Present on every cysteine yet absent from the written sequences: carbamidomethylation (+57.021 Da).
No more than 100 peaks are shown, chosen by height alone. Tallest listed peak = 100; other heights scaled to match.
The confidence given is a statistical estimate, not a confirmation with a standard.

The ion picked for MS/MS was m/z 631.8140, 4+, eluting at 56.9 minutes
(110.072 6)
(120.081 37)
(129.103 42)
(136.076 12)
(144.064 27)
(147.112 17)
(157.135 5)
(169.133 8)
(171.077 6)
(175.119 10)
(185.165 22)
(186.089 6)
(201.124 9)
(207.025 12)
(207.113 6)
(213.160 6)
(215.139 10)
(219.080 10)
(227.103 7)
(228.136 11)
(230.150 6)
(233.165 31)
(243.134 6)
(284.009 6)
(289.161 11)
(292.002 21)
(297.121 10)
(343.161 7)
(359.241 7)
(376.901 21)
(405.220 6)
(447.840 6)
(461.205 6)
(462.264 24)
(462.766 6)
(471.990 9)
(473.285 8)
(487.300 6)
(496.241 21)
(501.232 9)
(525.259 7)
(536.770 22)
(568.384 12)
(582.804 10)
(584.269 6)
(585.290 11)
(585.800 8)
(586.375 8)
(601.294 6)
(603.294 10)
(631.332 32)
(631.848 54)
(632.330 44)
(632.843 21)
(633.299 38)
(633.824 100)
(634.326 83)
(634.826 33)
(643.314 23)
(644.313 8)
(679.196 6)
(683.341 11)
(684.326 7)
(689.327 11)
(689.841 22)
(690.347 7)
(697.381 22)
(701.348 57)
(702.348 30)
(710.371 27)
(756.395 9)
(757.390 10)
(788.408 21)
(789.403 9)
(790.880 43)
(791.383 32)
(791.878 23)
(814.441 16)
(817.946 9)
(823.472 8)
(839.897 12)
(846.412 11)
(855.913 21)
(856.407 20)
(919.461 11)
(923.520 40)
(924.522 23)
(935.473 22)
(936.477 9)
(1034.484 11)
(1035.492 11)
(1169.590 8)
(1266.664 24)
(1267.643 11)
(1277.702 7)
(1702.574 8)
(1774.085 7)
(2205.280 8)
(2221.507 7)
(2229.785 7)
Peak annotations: [(110.072, "H immonium"), (120.081, "F immonium"), (175.119, "y1"), (228.136, "int(LGG)"), (289.161, "y3"), (473.285, "y5"), (501.232, "b4"), (536.770, "y9++"), (584.269, "b5-H2O"), (585.290, "y10++"), (633.824, "y11++"), (634.326, "y11++ iso1"), (634.826, "y11++ iso2"), (683.341, "b6-H2O"), (684.326, "b17+++"), (689.841, "y12-NH3++"), (690.347, "y12-NH3++ iso1"), (701.348, "b6"), (702.348, "b6 iso1"), (788.408, "y7"), (790.880, "y14++"), (791.383, "y14++ iso1"), (791.878, "y14++ iso2"), (814.441, "b7"), (846.412, "y15-H2O++"), (935.473, "y8"), (936.477, "y8 iso1"), (1169.590, "y10")]
Call: KNEETVLEGQEPPHFWEALGGR with an M+1 precursor, 90%
Theoretical neutral mass: 2522.2190 Da | Matched intensity: 39% | Source protein: Villin-like protein (VILL, O15195) | Measured neutral mass: 2523.227 Da (M+1 peak) | Stretches of unproven order: K1-E4, T5-V6, G9-E11, W16-E17, A18-L19

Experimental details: Species of origin: Homo sapiens. The sample was digested using trypsin. Fragmented by HCD.